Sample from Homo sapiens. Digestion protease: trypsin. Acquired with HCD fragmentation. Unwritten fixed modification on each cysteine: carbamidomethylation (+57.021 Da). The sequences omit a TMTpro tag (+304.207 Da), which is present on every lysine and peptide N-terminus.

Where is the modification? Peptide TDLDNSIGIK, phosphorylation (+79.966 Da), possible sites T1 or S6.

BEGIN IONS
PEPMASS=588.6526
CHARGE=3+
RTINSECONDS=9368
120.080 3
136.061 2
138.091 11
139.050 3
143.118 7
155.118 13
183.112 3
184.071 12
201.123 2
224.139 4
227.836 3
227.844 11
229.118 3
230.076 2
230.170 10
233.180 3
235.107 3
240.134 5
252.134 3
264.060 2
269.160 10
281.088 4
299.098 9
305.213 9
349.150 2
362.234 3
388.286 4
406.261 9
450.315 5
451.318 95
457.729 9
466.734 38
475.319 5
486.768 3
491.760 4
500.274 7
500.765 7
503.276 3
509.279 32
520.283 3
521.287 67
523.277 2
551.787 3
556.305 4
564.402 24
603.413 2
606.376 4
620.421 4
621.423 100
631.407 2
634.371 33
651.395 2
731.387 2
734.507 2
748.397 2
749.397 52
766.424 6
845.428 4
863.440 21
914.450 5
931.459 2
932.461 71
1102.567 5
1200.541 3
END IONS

S6 bears the modification, and the peptide is TDLDNS[+79.9663]IGIK. Modification at S6 explains b2 at 521.287, b3 at 634.371 and b4 at 749.397; modification at T1 does not.

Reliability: 99%
Peak assignments:
y1	451.318
y2	564.402
y3	621.423
y4	734.507
b1	406.261
b2	521.287
b3	634.371
b4	749.397
b5	863.440
b8	1200.541
y3-H2O	603.413
b2-H2O	503.276
b4-H2O	731.387
b5-H2O	845.428
b6-H3PO4	932.461
b8-H3PO4	1102.567
a3	606.376
int DL-CO	201.123
int DL	229.118
int DN	230.076
int S[+79.9663]I	281.088
whole tag	305.213